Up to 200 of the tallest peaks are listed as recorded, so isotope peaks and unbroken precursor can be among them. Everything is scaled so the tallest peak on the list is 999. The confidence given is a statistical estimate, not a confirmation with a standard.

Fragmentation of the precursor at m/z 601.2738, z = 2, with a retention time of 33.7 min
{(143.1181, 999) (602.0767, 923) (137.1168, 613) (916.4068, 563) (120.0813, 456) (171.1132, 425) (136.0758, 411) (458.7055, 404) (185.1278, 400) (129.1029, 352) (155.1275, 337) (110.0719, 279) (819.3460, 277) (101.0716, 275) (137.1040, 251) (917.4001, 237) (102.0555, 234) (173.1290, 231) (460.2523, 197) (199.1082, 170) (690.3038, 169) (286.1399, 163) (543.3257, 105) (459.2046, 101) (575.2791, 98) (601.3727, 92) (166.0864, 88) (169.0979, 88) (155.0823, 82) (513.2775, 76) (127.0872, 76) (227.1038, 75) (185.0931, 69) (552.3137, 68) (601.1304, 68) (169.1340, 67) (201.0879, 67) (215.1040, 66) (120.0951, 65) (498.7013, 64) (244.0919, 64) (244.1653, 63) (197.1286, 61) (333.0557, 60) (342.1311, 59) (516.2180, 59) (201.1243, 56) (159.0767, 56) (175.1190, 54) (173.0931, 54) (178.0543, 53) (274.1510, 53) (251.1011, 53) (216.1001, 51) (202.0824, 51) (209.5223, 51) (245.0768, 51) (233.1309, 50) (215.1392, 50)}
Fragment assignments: 185.13 -> y1 | 460.25 -> y3 | 575.28 -> y4 | 690.30 -> y5 | 819.35 -> y6 | 916.41 -> y7 | 458.71 -> y7 2+ | 516.22 -> y8 2+ | 171.11 -> b2 | 286.14 -> b3 | 143.12 -> a2 | 199.11 -> internal-PE-CO | 215.10 -> internal-VD | 227.10 -> internal-PE | 245.08 -> internal-ED | 342.13 -> internal-DPE | 101.07 -> Q immonium | 102.06 -> E immonium | 120.08 -> F immonium | 459.20 -> y7 2+ isotope
Top hit: AVDPEDDFQR(+10) - 0.99
Elemental formula: C44[13C]6H74N10[15N]4O20
Theoretical neutral mass: 1200.5286 Da
Precursor mass error: +3.7 ppm
Matched intensity: 48%
Backbone bonds with an ion: 7 of 9
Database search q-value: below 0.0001
Protein match: Probable rRNA-processing protein EBP2 (EBNA1BP2, Q99848)
Position in protein: 95-104
Order not shown by the fragments: A1-V2, F8-Q9

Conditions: Experimental condition: organism: Homo sapiens; hepatitis C virus; strain: Huh7.5; material: cell lysate streptavidin pull-down; extract: biotinylated proteins, streptavidin enrichment, in-gel trypsin digest. Protein digestion was performed with trypsin. These are HCD spectra acquired on Q Exactive.